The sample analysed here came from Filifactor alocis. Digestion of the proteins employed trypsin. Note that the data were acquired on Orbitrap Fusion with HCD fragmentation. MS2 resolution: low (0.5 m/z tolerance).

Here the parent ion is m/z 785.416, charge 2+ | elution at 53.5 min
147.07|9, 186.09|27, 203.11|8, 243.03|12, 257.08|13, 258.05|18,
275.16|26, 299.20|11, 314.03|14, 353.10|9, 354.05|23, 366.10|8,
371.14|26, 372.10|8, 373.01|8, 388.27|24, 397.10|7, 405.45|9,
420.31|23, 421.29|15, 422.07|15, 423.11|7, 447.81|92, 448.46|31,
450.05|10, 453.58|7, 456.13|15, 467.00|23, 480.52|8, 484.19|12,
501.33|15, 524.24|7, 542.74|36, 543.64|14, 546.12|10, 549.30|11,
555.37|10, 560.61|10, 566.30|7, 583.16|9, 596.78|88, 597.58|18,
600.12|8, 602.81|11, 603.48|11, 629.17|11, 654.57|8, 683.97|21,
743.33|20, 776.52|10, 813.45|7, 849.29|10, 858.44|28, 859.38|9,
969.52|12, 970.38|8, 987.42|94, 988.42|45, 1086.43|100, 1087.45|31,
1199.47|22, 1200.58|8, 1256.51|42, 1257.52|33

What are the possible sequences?
ANQGLVEDNQLIQK [very strong, 99%]

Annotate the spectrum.
y1 147.07, y2 275.16, y3 388.27, y4 501.33, y6 743.33, y7 858.44, y8 987.42, y9 1086.43, y10 1199.47, y10 2+ 600.12, y11 1256.51, b2 186.09, b3 314.03, b4 371.14, b5 484.19, b6 583.16, y2-H2O 257.08, y2-NH3 258.05, y8-H2O 969.52, b4-H2O 353.10, b4-NH3 354.05, b5-NH3 467.00, b6-NH3 566.30, a5 456.13, a6 555.37, y5 or y11 2+ 629.17, p-H2O 2+ 776.52, b4 iso1 372.10, y7 iso1 859.38, y8-H2O iso1 970.38, y8 iso1 988.42, y9 iso1 1087.45, y10 iso1 1200.58, y11 iso1 1257.52

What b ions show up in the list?
b2, b3, b4, b5 and b6.

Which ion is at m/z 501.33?
m/z 501.33 is y4: the last 4 residues (LIQK), charge 1+.

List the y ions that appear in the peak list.
y1, y2, y3, y4, y6, y7, y8, y9, y10 and y11.